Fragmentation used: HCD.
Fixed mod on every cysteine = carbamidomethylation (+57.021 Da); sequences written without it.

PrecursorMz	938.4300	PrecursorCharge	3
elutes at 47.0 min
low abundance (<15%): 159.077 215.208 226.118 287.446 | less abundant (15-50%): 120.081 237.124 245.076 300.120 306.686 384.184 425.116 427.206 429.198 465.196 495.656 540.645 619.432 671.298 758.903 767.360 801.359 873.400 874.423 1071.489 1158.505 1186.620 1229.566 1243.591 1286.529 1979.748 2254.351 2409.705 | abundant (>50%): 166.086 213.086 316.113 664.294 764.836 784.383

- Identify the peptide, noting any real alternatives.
  DEALQNISADDLPDSASQAAHPQDSAF (high)

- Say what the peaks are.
  166.086 -> y1; 237.124 -> y2; 664.294 -> y6; 801.359 -> y7; 1071.489 -> y10; 1158.505 -> y11; 1229.566 -> y12; 764.836 -> y15^2; 245.076 -> b2; 316.113 -> b3; 429.198 -> b4; 671.298 -> b6; 784.383 -> b7; 767.360 -> b7-NH3; 159.077 -> int(SA); 213.086 -> int(PD); 226.118 -> int(PQ); 300.120 -> int(PDS); 120.081 -> immonium F

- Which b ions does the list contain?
  b2, b3, b4, b6 and b7.